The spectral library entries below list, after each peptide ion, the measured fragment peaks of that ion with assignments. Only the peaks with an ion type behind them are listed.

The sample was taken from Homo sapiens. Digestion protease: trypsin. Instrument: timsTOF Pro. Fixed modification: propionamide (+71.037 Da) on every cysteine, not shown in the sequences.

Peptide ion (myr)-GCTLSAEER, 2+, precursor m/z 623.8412
mass:240.237, y:249, id:a1
mass:302.174, y:251, id:internal-TLS
mass:304.163, y:901, id:y2
mass:414.277, y:183, id:a2
mass:433.204, y:1054, id:y3
mass:442.276, y:278, id:b2
mass:481.228, y:273, id:y8-H2O++
mass:490.227, y:179, id:y8++
mass:490.732, y:193, id:y8++ M+1
mass:504.241, y:1908, id:y4
mass:543.323, y:372, id:b3
mass:573.263, y:446, id:y5-H2O
mass:591.275, y:10000, id:y5
mass:638.392, y:468, id:b4-H2O
mass:686.346, y:321, id:y6-H2O
mass:704.357, y:6455, id:y6
mass:787.391, y:499, id:y7-H2O
mass:788.373, y:216, id:y7-NH3
mass:805.406, y:7290, id:y7
mass:979.448, y:917, id:y8
Est. probability: 90%

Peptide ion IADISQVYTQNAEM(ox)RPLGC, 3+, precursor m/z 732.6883
mass:250.087, y:1962, id:y2
mass:387.188, y:1990, id:internal-ADIS
mass:616.323, y:7524, id:y5
mass:628.328, y:5195, id:b6
mass:699.399, y:2062, id:a7
mass:727.401, y:6128, id:b7
mass:735.327, y:2188, id:y12++
mass:763.357, y:6338, id:y6
mass:828.408, y:2233, id:y7-CH4SO
mass:860.403, y:2710, id:b15-NH3++
mass:892.401, y:10000, id:y7
mass:963.436, y:9126, id:y8
mass:1002.501, y:2268, id:b18++
mass:1077.488, y:6128, id:y9
Est. probability: 95%

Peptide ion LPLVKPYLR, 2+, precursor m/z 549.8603
mass:211.146, y:575, id:b2
mass:233.131, y:188, id:internal-PY-CO
mass:261.125, y:305, id:internal-PY
mass:271.176, y:397, id:y2-NH3
mass:288.205, y:236, id:y2
mass:306.220, y:471, id:b3-H2O
mass:310.214, y:834, id:internal-PLV
mass:324.228, y:946, id:b3
mass:338.711, y:269, id:y5++
mass:374.208, y:588, id:internal-PYL
mass:395.303, y:538, id:a4
mass:423.298, y:550, id:b4
mass:434.244, y:412, id:y3-NH3
mass:438.309, y:354, id:internal-PLVK
mass:444.790, y:904, id:y7++
mass:451.266, y:467, id:y3
mass:484.802, y:167, id:y8-NH3++
mass:488.288, y:366, id:internal-VKPY
mass:493.315, y:4800, id:y8++
mass:502.304, y:453, id:internal-KPYL
mass:531.294, y:1851, id:y4-NH3
mass:540.851, y:231, id:parent-H2O++
mass:659.392, y:1033, id:y5-NH3
mass:676.415, y:10000, id:y5
mass:758.458, y:625, id:y6-NH3
mass:775.482, y:9910, id:y6
mass:811.508, y:175, id:b7
mass:871.540, y:606, id:y7-NH3
mass:888.566, y:7191, id:y7
mass:968.585, y:179, id:y8-NH3
mass:985.620, y:2621, id:y8
Est. probability: 99%